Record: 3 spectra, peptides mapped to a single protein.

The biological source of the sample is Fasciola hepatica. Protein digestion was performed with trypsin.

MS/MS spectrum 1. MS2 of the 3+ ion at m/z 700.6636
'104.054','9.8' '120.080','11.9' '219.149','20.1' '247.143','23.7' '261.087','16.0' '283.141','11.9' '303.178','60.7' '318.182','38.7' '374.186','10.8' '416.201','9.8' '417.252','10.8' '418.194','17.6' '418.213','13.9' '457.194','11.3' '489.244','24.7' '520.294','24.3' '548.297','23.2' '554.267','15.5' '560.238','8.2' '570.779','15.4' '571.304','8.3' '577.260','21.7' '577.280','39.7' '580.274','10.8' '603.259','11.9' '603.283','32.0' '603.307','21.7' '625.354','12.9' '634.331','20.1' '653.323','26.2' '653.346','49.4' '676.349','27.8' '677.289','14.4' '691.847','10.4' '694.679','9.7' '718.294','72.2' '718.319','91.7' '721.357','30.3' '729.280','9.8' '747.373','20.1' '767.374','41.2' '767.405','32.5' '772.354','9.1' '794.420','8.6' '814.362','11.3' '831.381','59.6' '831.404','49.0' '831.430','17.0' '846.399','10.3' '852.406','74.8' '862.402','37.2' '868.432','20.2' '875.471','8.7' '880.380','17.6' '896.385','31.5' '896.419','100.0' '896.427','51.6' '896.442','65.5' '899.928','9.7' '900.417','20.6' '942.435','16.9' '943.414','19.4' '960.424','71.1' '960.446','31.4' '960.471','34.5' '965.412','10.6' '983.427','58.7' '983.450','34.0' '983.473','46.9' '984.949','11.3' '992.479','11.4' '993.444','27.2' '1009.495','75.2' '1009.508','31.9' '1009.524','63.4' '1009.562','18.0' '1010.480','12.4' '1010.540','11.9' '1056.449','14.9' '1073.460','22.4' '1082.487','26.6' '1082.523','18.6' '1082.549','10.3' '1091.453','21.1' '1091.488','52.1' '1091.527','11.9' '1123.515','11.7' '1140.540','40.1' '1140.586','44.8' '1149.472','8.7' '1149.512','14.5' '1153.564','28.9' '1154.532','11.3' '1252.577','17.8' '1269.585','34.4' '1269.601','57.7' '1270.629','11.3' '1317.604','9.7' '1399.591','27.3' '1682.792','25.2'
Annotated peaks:
M immonium	104.054
F immonium	120.080
y2	303.178
y7++	416.201
y3	418.213
y4	489.244
b4	554.267
b9++	570.779
y5	603.283
b5	653.346
b11++	691.847
y6	718.319
b6	767.374
y7-NH3	814.362
y7	831.404
a7	868.432
b7	896.427
y8-H2O	942.435
y8-NH3	943.414
y8	960.446
b8-NH3	992.479
b8	1009.508
y9-H2O	1073.460
y9	1091.488
b9-NH3	1123.515
b9	1140.540
b10-NH3	1252.577
b10	1269.601
b14	1682.792
What it could be:
* RFYSVNELMELDNADQR - 0.99

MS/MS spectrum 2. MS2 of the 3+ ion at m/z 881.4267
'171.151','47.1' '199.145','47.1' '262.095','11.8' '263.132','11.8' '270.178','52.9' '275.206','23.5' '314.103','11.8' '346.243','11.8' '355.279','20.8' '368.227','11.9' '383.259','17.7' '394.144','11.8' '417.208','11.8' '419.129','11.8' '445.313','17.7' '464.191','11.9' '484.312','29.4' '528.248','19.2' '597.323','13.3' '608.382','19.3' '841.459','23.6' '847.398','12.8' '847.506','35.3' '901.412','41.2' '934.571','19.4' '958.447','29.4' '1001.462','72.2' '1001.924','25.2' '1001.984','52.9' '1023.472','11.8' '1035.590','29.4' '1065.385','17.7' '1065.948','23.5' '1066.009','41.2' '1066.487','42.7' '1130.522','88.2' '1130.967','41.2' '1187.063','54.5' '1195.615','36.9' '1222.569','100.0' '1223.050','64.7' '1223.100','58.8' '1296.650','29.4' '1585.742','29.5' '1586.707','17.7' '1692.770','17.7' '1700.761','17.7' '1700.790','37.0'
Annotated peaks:
a2	171.151
b2	199.145
b3	270.178
y2	275.206
y3	346.243
b4	383.259
y4	445.313
y5	608.382
b8	841.459
y8	847.506
y16++	901.412
y18++	1001.462
y10	1035.590
y20++	1130.522
y21++	1187.063
y11	1195.615
y22++	1222.569
y12	1296.650
y14	1585.742
y15	1700.761
What it could be:
* VVALEESLTDC(cam)ETC(cam)TSPAAYVAKK - 0.99

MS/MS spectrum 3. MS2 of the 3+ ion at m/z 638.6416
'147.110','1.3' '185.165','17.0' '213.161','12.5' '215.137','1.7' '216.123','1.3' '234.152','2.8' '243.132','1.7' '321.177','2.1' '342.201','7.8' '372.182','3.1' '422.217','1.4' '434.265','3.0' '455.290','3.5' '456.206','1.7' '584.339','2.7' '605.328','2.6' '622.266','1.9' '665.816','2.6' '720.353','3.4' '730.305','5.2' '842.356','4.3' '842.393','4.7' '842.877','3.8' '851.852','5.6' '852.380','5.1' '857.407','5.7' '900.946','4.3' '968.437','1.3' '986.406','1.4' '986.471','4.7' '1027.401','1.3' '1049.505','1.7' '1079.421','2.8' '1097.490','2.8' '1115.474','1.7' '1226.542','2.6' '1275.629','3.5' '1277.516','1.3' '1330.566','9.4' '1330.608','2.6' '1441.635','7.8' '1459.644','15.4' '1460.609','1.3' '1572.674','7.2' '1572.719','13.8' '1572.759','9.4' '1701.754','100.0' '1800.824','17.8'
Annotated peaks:
y1	147.110
a2	185.165
b2	213.161
y3	321.177
b3	342.201
y4	434.265
b4	455.290
b5	584.339
y6	605.328
y7	720.353
y13++	730.305
y15-H2O++	842.393
y15-NH3++	842.877
y8	857.407
y9-H2O	968.437
y9	986.471
y10-H2O	1097.490
y11-NH3	1226.542
y12	1330.608
y13-H2O	1441.635
y13	1459.644
y14	1572.719
y15	1701.754
y16	1800.824
What it could be:
* IVELESQEEHDGNLSSK - 0.99

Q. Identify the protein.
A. ATP-binding cassette sub-family D member 4 (D915_008838, A0A4E0R2E0).

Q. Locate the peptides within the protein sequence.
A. RFYSVNELMELDNADQR (128-144), VVALEESLTDCETCTSPAAYVAKK (343-366), IVELESQEEHDGNLSSK (540-556).

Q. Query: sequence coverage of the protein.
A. Coverage 8% (58/759 residues).